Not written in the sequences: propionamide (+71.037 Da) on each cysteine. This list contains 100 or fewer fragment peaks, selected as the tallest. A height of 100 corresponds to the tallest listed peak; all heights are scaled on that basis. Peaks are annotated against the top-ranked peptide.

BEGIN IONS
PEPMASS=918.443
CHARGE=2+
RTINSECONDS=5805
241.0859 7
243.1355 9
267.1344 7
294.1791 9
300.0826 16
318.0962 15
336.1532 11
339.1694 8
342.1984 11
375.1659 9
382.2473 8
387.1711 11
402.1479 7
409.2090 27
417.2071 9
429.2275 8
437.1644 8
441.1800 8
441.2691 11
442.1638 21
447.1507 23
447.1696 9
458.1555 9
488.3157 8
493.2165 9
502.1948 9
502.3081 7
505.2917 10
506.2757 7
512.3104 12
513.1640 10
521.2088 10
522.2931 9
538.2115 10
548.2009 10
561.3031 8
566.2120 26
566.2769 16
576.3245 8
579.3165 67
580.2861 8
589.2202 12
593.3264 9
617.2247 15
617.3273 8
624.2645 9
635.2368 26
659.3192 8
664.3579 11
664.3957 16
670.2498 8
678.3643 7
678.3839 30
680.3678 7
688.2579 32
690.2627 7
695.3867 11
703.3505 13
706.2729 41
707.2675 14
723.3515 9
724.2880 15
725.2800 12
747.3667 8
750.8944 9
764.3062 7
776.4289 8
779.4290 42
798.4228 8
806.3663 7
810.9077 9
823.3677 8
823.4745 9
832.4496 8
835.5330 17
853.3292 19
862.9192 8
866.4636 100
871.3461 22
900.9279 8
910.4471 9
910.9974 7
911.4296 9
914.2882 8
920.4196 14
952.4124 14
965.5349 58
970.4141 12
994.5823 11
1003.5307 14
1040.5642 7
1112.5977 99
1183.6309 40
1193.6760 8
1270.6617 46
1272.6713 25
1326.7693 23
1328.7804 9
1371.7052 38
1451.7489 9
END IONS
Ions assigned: y2 at 294.1791; y3 at 409.2090; y4 at 522.2931; y5 at 579.3165; y6 at 678.3839; y7 at 779.4290; y8 at 866.4636; y9 at 965.5349; y10 at 1112.5977; y11 at 1183.6309; y12 at 1270.6617; y13 at 1371.7052; b3 at 318.0962; b5 at 566.2120; b7 at 724.2880; b8 at 871.3461; b9 at 970.4141; y5-H2O at 561.3031; y14-H2O^2 at 750.8944; b3-H2O at 300.0826; b4-H2O at 447.1507; b5-H2O at 548.2009; b6-H2O at 635.2368; b7-H2O at 706.2729; b8-H2O at 853.3292; b9-H2O at 952.4124; a5 at 538.2115; internal-SFT at 336.1532
Proposed peptide: DDSFTSAFVSTVGIDFK
Probability correct: 0.99
Also possible: n/a
Intensity explained: 53%; Cleavages seen: 13 of 16; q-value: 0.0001; Neutral mass: 1834.871 Da

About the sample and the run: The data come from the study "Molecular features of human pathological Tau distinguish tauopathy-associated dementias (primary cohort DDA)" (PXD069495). The material is from Homo sapiens. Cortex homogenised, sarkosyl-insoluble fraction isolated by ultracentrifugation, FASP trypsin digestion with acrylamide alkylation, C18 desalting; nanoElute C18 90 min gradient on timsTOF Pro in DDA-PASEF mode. Conditions of this sample: material: cerebral cortex; clinical group: Alzheimer disease; extract: sarkosyl-insoluble fraction. The proteins underwent trypsin digestion. Instrument for these spectra: timsTOF Pro.